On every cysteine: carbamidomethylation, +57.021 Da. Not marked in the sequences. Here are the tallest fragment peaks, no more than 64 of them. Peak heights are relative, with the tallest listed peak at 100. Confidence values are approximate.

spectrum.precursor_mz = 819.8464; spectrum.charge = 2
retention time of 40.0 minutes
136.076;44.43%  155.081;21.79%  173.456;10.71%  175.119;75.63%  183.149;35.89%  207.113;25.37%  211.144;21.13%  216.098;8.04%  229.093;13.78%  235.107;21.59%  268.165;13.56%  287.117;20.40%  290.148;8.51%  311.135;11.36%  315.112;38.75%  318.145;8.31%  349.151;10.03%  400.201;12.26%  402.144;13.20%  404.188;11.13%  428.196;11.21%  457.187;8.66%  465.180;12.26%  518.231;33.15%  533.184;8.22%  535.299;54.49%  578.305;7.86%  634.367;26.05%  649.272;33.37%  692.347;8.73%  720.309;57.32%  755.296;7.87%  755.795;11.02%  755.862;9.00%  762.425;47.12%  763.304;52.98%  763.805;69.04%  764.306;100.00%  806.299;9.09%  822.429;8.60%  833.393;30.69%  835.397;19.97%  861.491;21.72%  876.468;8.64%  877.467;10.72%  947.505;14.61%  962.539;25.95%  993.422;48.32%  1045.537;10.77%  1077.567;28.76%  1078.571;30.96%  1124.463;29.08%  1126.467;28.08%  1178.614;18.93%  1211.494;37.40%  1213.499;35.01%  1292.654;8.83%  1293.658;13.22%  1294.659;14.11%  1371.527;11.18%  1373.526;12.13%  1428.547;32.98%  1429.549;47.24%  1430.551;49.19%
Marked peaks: 175.119 y(1); 183.149 a(2); 211.144 b(2); 268.165 b(3); 290.148 y(2); 315.112 int PGC; 400.201 a(4); 402.144 int PGCS; 404.188 y(3); 428.196 b(4); 518.231 y(4); 533.184 int PGCSM; 649.272 y(5); 720.309 y(6); 763.304 y(13)(2+); 763.805 y(13)(2+)+i; 764.306 y(13)(2+)+2i; 806.299 b(7); 833.393 y(7); 993.422 y(8); 1124.463 y(9); 1211.494 y(10); 1371.527 y(11); 1428.547 y(12); 1429.549 y(12)+i; 1430.551 y(12)+2i
First choice: LPGCSMCLAMNNDR
Chance of being right: 0.99
Molecular formula: C63H107N21O22S4
Error: +0.0 ppm
Bonds covered: 13 of 13
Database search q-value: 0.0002
Neutral mass: 1637.678 Da

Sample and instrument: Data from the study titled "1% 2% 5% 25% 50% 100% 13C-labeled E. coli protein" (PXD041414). In terms of species, the sample is from Escherichia coli. Recorded for this sample: material: cells; medium: M9 minimal medium with glucose; extract: TCA-acetone protein extract, FASP tryptic digest; treatment: 13C-glucose labelling; dose: 5% 13C atom abundance. The enzyme used for digestion was trypsin. Fragmentation by HCD; spectra measured on Orbitrap Fusion.